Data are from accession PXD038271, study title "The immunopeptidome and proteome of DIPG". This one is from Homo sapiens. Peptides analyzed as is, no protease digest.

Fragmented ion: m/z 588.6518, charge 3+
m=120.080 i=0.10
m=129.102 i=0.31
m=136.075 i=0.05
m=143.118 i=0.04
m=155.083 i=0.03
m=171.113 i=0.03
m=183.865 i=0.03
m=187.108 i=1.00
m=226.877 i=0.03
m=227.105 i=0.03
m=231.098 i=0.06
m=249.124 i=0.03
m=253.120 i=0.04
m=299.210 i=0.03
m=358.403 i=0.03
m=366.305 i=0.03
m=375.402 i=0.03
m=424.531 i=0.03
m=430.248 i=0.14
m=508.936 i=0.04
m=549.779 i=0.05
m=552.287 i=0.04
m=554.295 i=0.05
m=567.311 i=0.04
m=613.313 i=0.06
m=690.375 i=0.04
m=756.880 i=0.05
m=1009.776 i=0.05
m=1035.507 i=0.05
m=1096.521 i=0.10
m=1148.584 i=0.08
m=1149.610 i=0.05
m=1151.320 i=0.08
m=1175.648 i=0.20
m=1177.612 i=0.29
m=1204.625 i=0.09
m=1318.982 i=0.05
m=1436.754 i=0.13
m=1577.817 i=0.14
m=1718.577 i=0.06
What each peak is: 187.11: y2; 171.11: b2; 299.21: b3; 430.25: b4; 554.30: b10++; 1204.63: b11; 1577.82: b14; 143.12: a2; 136.08: imm Y
Plausible peptides:
#1 AVKMPEKEPPPPYLPA 0.90
Molecular formula: C83H130N18O22S; Calculated mass: 1762.9328 Da; Explained intensity: 42%; Bonds covered: 6 of 15; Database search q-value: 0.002; Source protein: Lysosomal-associated transmembrane protein 4A (LAPTM4A, Q15012); Protein positions: 218-233; Precursor neutral mass: 1762.934 Da; Residues whose order the peaks leave open: A1-V2, P5-P10, P12-L14, P15-A16